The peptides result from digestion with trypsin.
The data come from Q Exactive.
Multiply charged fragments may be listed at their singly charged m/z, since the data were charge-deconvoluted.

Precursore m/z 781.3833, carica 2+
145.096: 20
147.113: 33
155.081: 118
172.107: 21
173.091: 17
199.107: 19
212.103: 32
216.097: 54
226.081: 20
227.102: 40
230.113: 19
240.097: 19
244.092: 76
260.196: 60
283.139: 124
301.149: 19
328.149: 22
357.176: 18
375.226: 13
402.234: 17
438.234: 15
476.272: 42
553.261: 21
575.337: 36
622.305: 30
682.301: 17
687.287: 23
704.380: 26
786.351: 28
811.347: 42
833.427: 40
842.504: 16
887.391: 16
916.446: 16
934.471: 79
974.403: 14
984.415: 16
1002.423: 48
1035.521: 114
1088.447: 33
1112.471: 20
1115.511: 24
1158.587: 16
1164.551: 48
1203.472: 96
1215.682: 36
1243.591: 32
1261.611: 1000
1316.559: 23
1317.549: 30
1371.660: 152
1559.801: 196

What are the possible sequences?
ATQPETTEEVTDLK
Match probability: 0.99

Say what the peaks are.
| m/z | ion |
|---|---|
| 147.113 | y1 |
| 260.196 | y2 |
| 375.226 | y3 |
| 476.272 | y4 |
| 575.337 | y5 |
| 704.380 | y6 |
| 833.427 | y7 |
| 934.471 | y8 |
| 1035.521 | y9 |
| 1164.551 | y10 |
| 1261.611 | y11 |
| 173.091 | b2 |
| 301.149 | b3 |
| 916.446 | y8-H2O |
| 1243.591 | y11-H2O |
| 622.305 | y11-H2O^2 |
| 1371.660 | y12-H2O |
| 155.081 | b2-H2O |
| 283.139 | b3-H2O |
| 145.096 | a2 |
| 199.107 | PE-CO internal |
| 212.103 | TQ-H2O internal |
| 227.102 | PE internal |
| 230.113 | TQ internal |
| 328.149 | PET internal |

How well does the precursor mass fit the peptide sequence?
From the calculated m/z, 781.3832, an error of +0.1 ppm follows.

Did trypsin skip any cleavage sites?
Missed cleavages: none.